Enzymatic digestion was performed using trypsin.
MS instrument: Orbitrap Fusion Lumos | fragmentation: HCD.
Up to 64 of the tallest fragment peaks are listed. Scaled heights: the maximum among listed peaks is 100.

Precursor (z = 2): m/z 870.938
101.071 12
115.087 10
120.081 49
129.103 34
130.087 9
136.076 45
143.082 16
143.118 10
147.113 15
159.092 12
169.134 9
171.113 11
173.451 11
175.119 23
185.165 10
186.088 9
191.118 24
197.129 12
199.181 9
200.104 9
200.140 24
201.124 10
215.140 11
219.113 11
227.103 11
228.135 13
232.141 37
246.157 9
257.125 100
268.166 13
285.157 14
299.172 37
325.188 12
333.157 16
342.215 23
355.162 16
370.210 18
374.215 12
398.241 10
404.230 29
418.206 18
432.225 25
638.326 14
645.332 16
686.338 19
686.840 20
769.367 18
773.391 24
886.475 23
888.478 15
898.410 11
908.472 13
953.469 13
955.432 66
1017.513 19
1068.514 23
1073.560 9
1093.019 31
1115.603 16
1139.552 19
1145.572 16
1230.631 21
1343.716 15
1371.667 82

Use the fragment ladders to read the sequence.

Charge 2+ and m/z 870.938 put the neutral mass of the precursor at 1739.861 Da.

y series, reading in from the C-terminus, initial value water plus a proton (19.018):
y1 175.119: +156.101 = R
y2 232.141: +57.022 = G
y ion 418.206: +186.065 = tentatively W, or A + D, or E + G, order unknown
y ion 645.332: +227.126 = tentatively A + R, or L/I + N, or Q + V, order unknown
y ion 773.391: +128.059 = Q
y ion 886.475: +113.084 = L/I
y ion 1017.513: +131.038 = M
y ion 1145.572: +128.059 = Q
y ion 1371.667: +226.095 = tentatively E + P, order unknown
From the last y ion to the whole peptide (MH+): 369.20 = an unresolved gap

b ladder, starting at 1.007 for a proton, read from the N-terminus:
b2 143.082: +142.075 = maybe A + A
b3 257.125: +114.043 = N
b4 370.210: +113.085 = L/I

These steps get as far as [142.075 Da]NL[226.095 Da]QMLQ[227.126 Da][186.065 Da]GR, leaving the gaps open. Leu and Ile weigh the same, so both are written L.

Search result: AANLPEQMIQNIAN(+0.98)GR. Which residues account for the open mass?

The gap of 142.075 is AA, calculated 142.074.
The gap of 226.095 is PE, calculated 226.095.
The gap of 227.126 is NI, calculated 227.127.
The gap of 186.065 is AN(+0.98), calculated 186.064.
The whole peptide comes to 1739.862 Da, against 1739.861 measured.

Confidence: 0.99
Assignments: 101.071 -> Q immonium; 115.087 -> a2; 143.082 -> b2; 175.119 -> y1; 232.141 -> y2; 257.125 -> b3; 299.172 -> internal ANL; 325.188 -> internal NLP; 342.215 -> a4; 355.162 -> internal PEQ; 370.210 -> b4; 418.206 -> y4; 645.332 -> y6; 686.338 -> y12^2+; 686.840 -> y12^2+ iso1; 773.391 -> y7; 886.475 -> y8; 1017.513 -> y9; 1145.572 -> y10; 1371.667 -> y12